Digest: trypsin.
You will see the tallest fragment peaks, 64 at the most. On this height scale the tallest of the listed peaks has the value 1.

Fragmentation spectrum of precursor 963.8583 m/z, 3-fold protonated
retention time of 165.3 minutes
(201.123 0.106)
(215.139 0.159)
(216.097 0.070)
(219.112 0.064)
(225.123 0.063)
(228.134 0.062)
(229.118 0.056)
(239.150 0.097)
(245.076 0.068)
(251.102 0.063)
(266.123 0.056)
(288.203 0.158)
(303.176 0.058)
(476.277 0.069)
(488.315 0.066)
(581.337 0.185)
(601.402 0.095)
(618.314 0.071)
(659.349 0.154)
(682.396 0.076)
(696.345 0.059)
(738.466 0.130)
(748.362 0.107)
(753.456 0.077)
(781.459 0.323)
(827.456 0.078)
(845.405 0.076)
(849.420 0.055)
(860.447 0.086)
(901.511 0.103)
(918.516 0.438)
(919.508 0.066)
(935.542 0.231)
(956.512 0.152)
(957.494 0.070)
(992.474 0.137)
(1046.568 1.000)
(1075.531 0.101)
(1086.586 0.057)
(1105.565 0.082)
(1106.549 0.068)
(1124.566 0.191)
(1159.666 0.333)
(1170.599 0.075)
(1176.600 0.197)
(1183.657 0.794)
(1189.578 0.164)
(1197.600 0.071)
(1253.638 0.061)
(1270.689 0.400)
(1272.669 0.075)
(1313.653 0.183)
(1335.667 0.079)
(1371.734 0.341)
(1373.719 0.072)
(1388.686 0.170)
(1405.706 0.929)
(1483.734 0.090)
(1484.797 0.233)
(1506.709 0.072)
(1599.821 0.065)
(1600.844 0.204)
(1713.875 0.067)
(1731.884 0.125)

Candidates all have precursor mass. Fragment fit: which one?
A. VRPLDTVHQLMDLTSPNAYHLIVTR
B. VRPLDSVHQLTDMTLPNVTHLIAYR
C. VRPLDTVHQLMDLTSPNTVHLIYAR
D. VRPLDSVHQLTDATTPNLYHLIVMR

Choice A (VRPLDTVHQLMDLTSPNAYHLIVTR). Number of matched b and y ions: 17 for A, 3 for B, 13 for C and 2 for D.

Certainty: 0.90
Fragment matches: b9 = 1046.568 | b12 = 1405.706 | y10 = 1183.657 | b8 = 918.516 | y11 = 1270.689 | y12 = 1371.734 | b10 = 1159.666 | b7 = 781.459 | y13 = 1484.797 | b5 = 581.337 | b12-NH3 = 1388.686 | internal LT = 215.139 | y6 = 738.466 | internal TV = 201.123 | y7 = 901.511 | b2-NH3 = 239.150 | y5 = 601.402 | a7 = 753.456 | b6 = 682.396 | b11-H2O = 1272.669 | y15-NH3 = 1713.875 | y4 = 488.315 | y14 = 1599.821 | internal PNAYHL = 696.345 | y9 = 1086.586 | internal HQ = 266.123 | internal LD = 229.118